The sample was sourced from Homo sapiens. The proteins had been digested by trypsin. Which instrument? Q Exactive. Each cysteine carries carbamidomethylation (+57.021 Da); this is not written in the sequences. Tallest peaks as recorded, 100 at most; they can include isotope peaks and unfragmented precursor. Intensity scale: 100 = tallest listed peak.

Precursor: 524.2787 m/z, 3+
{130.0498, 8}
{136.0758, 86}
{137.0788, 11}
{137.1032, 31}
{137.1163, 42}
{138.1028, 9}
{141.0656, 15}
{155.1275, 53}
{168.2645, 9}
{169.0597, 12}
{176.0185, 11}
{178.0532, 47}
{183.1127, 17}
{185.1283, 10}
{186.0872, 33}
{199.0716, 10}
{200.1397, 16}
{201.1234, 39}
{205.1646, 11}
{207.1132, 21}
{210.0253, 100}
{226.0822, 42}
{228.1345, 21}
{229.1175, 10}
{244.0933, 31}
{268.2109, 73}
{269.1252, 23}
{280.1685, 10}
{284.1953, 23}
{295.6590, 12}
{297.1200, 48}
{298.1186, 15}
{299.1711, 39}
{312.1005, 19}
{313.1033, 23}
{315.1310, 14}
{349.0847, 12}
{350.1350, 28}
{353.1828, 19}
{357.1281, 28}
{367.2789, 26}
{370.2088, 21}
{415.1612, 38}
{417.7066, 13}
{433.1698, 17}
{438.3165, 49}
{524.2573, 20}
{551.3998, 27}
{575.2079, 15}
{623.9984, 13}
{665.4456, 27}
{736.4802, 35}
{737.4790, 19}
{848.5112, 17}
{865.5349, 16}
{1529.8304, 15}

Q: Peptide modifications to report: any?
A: Yes. Modification entry: a heavy SILAC label on K14.

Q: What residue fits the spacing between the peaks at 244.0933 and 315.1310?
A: Taking the difference yields 71.0377, in agreement with alanine (A), residue mass 71.0371.

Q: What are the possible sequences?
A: ENAYDLEANLAVLK[Label:13C(6)15N(2)]
Reliability: 99%

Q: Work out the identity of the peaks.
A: 136.0758 -> imm Y, 137.0788 -> imm Y iso1, 137.1163 -> y1-H2O, 138.1028 -> y1-NH3, 155.1275 -> y1, 185.1283 -> internal LA, 186.0872 -> internal NA, 200.1397 -> internal NL-CO, 201.1234 -> internal DL-CO, 226.0822 -> b2-H2O, 228.1345 -> internal NL, 229.1175 -> internal DL, 244.0933 -> b2, 268.2109 -> y2, 284.1953 -> internal LAV, 297.1200 -> b3-H2O, 299.1711 -> internal ANL, 315.1310 -> b3, 350.1350 -> internal AYD, 367.2789 -> y3, 370.2088 -> internal ANLA, 438.3165 -> y4, 551.3998 -> y5, 575.2079 -> b5-H2O, 665.4456 -> y6, 736.4802 -> y7, 737.4790 -> y7 iso1, 865.5349 -> y8

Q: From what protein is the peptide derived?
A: Eukaryotic translation initiation factor 3 subunit K (EIF3K, Q9UBQ5), residues 39 to 52.